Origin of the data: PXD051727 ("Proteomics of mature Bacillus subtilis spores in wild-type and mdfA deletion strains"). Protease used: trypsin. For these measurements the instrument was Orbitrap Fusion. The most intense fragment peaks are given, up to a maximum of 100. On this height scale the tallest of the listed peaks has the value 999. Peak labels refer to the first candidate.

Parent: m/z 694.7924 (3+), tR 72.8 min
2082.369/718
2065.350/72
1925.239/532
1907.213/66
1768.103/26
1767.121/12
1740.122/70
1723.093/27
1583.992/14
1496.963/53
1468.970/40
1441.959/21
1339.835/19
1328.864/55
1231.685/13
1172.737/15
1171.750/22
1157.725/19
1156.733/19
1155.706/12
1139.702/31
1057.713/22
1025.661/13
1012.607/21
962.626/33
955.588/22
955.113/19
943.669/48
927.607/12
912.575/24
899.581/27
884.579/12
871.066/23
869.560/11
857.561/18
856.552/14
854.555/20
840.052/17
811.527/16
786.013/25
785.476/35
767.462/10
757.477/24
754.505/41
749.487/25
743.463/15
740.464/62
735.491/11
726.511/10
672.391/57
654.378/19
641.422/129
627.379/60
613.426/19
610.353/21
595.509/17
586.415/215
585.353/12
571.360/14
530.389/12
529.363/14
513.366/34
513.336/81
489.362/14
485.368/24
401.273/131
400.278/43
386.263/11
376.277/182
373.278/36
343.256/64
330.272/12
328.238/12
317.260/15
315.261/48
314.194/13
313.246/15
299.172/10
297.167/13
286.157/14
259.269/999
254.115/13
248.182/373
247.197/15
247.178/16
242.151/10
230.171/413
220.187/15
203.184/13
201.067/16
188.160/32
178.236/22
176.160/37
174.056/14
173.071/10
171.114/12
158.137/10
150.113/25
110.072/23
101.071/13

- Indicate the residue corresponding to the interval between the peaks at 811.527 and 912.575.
  The step is 101.048; threonine (T) has residue mass 101.048 and matches it.

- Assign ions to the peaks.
    376.277 y1
  489.362 y2
  586.415 y3
  943.669 y4
  1057.713 y5
  529.363 y5^2+
  1328.864 y8
  1441.959 y9
  1740.122 y12
  343.256 b1
  400.278 b2
  513.366 b3
  641.422 b4
  754.505 b5
  811.527 b6
  912.575 b7
  1025.661 b8
  1139.702 b9
  1496.963 b10
  1723.093 y12-NH3
  740.464 b10-NH3^2+
  315.261 a1
  485.368 a3
  613.426 a4
  726.511 a5
  884.579 a7
  1468.970 a10
  2082.369 precursor
  299.172 internal GLQ
  101.071 immonium Q
  230.171 intact tag

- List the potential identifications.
  [+229.1629]-IGLQIGTLNK[+229.1629]PIK[+229.1629]
Confidence: confident
Not ruled out: none

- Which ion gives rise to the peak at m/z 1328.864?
  m/z 1328.864 = y8; the last 8 residues (GTLNKPIK), charge 1+.